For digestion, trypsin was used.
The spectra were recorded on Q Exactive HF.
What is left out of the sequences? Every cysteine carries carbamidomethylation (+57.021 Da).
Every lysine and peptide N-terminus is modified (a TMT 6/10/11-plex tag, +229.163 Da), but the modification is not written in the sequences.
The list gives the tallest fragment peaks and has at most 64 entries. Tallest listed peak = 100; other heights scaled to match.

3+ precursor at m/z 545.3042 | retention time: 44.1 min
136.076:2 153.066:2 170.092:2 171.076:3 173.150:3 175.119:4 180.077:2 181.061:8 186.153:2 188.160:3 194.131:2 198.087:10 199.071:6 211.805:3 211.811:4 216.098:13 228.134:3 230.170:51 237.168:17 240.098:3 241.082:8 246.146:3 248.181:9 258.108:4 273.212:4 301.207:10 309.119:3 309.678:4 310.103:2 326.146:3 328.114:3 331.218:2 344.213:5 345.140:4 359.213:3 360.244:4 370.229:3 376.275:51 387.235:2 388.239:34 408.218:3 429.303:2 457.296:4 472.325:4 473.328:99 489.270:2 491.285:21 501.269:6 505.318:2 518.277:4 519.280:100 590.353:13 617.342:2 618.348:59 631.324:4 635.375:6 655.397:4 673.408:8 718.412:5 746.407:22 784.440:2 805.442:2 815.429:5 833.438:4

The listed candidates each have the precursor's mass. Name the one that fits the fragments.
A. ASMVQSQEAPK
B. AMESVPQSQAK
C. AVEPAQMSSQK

A.

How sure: 0.99
Annotation: 376.275 (y_1); 473.328 (y_2); 237.168 (y_2++); 673.408 (y_4); 301.207 (b_1); 388.239 (b_2); 519.280 (b_3); 618.348 (b_4); 746.407 (b_5); 833.438 (b_6); 655.397 (y_4-H2O); 784.440 (y_5-NH3); 370.229 (b_2-H2O); 501.269 (b_3-H2O); 815.429 (b_6-H2O); 273.212 (a_1); 360.244 (a_2); 491.285 (a_3); 590.353 (a_4); 718.412 (a_5); 805.442 (a_6); 198.087 (int QS-H2O); 216.098 (int QS); 228.134 (int VQ); 240.098 (int QE-H2O); 258.108 (int QE); 345.140 (int SQE); 230.170 (whole tag)